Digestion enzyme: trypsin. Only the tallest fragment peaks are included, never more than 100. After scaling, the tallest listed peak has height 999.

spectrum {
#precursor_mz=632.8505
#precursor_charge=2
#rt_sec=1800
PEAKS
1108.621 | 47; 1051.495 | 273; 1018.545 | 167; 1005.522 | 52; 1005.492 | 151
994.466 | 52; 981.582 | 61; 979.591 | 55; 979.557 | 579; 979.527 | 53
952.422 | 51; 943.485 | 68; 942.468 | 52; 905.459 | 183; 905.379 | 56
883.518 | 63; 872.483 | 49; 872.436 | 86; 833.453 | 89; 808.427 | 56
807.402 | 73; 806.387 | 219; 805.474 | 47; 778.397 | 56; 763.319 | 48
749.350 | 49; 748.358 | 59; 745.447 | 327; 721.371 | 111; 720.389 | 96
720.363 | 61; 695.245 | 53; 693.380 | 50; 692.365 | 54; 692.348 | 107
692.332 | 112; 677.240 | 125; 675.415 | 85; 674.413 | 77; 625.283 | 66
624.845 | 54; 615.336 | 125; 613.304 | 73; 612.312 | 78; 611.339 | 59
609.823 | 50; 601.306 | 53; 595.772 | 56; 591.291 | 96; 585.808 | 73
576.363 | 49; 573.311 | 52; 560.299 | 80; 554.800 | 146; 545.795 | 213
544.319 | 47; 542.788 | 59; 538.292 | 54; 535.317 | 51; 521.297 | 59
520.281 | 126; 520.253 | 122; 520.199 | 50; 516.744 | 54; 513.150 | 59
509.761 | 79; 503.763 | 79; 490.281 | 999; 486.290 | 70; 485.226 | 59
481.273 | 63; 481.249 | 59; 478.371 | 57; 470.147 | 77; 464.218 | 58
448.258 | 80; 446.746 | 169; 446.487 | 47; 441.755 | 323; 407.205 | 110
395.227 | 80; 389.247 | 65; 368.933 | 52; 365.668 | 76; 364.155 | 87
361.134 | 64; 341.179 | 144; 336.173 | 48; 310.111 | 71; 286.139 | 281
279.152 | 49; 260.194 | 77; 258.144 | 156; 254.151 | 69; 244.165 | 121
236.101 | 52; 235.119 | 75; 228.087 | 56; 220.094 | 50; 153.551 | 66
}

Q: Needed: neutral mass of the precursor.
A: Result 1263.686 Da; calc: (m/z − 1.00728) × 2.

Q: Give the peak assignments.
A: 260.194 = y2, 674.413 = y6, 745.447 = y7, 441.755 = y8^2, 979.557 = y9, 490.281 = y9^2, 1108.621 = y10, 554.800 = y10^2, 286.139 = b2, 520.253 = b4, 591.291 = b5, 692.332 = b6, 1005.492 = b9, 481.273 = y9-18^2, 545.795 = y10-18^2, 258.144 = a2, 407.205 = int PHAT

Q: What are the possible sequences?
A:
1) [Carbamidomethyl]-VEPHATIAEIK (85%)

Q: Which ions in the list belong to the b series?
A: b2, b4, b5, b6 and b9.

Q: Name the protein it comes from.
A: Very-long-chain enoyl-CoA reductase (TECR, Q9NZ01), residues 23 to 33.

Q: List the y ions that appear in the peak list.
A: y2, y6, y7, y8, y9 and y10.

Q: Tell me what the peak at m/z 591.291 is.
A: The peak at m/z 591.291 is b5: the first 5 residues (VEPHA), charge 1+.